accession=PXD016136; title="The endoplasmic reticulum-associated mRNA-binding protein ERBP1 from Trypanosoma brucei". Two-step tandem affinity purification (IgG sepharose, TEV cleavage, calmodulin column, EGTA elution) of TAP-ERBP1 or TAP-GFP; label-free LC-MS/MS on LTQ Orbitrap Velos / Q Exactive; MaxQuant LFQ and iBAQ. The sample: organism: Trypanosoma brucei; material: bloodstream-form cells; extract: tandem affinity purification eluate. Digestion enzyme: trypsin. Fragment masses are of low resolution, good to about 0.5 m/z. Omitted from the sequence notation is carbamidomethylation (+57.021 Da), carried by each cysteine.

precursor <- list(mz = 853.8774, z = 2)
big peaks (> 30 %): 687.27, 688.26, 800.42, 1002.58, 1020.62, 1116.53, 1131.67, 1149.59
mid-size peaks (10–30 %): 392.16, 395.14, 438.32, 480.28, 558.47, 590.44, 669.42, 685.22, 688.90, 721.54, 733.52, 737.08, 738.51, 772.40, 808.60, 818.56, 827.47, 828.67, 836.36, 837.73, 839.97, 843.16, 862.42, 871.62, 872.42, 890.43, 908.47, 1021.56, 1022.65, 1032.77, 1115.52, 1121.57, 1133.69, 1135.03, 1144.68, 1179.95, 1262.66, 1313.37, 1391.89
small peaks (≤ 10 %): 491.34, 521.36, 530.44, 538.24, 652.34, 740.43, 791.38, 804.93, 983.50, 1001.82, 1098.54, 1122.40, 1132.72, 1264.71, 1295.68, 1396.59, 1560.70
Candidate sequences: {"SVEEFDEAIEYM(+15.99)TK": 0.99}
Modifications: oxidation on M12 | Chemical formula: C74H111N15O29S | Precursor mass error: +0.6 ppm | Share of listed intensity explained: 46% | Bond coverage: 9 of 13 | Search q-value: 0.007 | Observed mass: 1705.740 Da | Order taken from the database: S1-E3, D6-E7, M12-T13
Peak assignments: 395.14 [y3] | 687.27 [y5] | 800.42 [y6] | 871.62 [y7] | 1115.52 [y9] | 1262.66 [y10] | 1391.89 [y11] | 836.36 [b7] | 1020.62 [b9] | 1149.59 [b10] | 1560.70 [b13] | 669.42 [y5-H2O] | 983.50 [y8-NH3] | 1098.54 [y9-NH3] | 1002.58 [b9-H2O] | 1131.67 [b10-H2O] | 558.47 [y4 or y9²⁺] | 688.26 [y5 13C] | 1132.72 [b10-H2O 13C]